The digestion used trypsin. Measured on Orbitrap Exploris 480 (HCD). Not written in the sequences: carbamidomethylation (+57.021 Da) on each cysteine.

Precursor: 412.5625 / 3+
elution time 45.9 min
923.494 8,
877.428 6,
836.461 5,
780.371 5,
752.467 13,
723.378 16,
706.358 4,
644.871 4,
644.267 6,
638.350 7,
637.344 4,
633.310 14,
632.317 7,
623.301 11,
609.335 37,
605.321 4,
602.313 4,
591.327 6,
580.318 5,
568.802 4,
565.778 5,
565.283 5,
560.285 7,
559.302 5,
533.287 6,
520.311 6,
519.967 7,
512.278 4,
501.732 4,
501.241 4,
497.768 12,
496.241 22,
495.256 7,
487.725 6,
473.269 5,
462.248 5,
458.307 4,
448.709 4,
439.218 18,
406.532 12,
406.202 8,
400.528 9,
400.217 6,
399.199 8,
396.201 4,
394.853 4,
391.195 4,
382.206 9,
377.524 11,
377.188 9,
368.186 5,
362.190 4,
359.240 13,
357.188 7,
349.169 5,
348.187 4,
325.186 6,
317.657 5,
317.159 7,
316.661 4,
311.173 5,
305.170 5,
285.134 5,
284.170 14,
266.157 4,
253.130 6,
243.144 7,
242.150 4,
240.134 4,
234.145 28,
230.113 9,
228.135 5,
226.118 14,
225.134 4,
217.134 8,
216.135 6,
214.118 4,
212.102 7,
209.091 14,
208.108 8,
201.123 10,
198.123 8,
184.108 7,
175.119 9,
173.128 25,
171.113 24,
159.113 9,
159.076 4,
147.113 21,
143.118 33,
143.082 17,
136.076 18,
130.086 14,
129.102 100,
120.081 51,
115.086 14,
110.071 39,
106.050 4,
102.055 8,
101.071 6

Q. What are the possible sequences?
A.
  VAAASLNPIDHK	99%

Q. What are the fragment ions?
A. 129.102 [y1-H2O], 110.071 [immonium H], 609.335 [y5], 143.118 [a2], 171.113 [b2], 147.113 [y1], 723.378 [y6], 130.086 [y1-NH3], 284.170 [y2], 497.768 [y9^2], 382.206 [b5-H2O], 230.113 [internal-AAS], 923.494 [y8], 399.199 [y3], 495.256 [y4-NH3], 560.285 [y11-NH3^2], 212.102 [internal-AAS-H2O], 591.327 [y5-H2O], 533.287 [y10^2], 325.186 [internal-LNP], 400.217 [b5], 305.170 [y5^2], 836.461 [y7], 462.248 [y8^2], 242.150 [b3], 512.278 [y4], 214.118 [internal-AAA], 568.802 [y11^2], 706.358 [y6-NH3], 362.190 [y6^2]

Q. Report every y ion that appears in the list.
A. y1, y2, y3, y4, y5, y6, y7, y8, y9, y10 and y11.

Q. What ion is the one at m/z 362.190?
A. m/z 362.190 corresponds to y6^2, i.e. the last 6 residues (NPIDHK), charge 2+.

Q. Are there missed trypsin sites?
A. No missed sites.

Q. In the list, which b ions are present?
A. b2, b3 and b5.